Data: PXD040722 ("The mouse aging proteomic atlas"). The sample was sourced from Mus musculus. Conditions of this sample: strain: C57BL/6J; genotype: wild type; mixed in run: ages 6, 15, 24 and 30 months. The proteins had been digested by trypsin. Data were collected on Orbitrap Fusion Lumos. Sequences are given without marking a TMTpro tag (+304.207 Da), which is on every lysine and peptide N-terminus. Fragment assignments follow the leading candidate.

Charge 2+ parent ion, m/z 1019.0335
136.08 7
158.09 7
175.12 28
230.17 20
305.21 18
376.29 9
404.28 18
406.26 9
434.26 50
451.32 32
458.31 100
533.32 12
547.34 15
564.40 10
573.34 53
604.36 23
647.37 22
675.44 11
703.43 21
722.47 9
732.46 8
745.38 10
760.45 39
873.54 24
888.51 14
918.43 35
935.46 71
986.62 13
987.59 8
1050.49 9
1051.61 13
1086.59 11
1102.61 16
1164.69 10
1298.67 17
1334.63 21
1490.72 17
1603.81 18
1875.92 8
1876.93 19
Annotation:
m/z 175.12: y1
m/z 458.31: y4
m/z 573.34: y5
m/z 745.38: y7
m/z 935.46: y8
m/z 1050.49: y9
m/z 1334.63: y12
m/z 1490.72: y14
m/z 1603.81: y15
m/z 434.26: b1
m/z 547.34: b2
m/z 604.36: b3
m/z 703.43: b4
m/z 760.45: b5
m/z 888.51: b6
m/z 1102.61: b8
m/z 158.09: y1-NH3
m/z 918.43: y8-NH3
m/z 406.26: a1
m/z 675.44: a4
m/z 732.46: a5
m/z 305.21: whole tag
Best hit: ELGVGQVDW[Trp->Kynurenin]GDDLGLR
Match confidence: 90%
Competing matches: none in contention
PTMs: oxidation to kynurenine on W9 | Formula: C82[13C]7H142N22[15N]2O30 | Calculated monoisotopic mass: 2036.0499 Da | Precursor error: +1.2 ppm | Species: Mus musculus